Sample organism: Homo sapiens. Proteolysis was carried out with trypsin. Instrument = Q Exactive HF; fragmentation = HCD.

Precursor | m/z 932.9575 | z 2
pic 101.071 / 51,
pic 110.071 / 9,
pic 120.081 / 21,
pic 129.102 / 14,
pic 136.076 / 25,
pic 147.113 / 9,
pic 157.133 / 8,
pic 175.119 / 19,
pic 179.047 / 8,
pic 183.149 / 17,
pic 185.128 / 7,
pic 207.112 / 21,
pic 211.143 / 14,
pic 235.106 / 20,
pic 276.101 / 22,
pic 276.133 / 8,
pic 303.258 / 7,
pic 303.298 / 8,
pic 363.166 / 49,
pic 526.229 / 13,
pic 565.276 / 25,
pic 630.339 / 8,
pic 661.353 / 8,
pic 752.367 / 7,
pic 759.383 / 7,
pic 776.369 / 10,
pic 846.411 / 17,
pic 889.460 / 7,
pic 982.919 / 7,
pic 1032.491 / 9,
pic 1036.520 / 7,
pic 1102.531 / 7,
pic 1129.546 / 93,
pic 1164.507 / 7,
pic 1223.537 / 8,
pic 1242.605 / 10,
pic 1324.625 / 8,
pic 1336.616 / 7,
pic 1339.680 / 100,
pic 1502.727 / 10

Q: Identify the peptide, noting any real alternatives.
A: SFQYPLPWSEC(cam)PVVR (prob. 99%)

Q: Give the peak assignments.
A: y(1) at 175.119 | y(5) at 630.339 | y(6) at 759.383 | y(7) at 846.411 | y(8) at 1032.491 | y(9) at 1129.546 | y(9)++ at 565.276 | y(11) at 1339.680 | b(2) at 235.106 | b(3) at 363.166 | b(4) at 526.229 | a(2) at 207.112 | internal PL-CO at 183.149 | internal PL at 211.143 | internal FQ at 276.133 | immonium Q at 101.071 | immonium F at 120.081 | immonium Y at 136.076

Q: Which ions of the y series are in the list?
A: y1, y5, y6, y7, y8, y9 and y11.

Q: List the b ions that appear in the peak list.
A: b2, b3 and b4.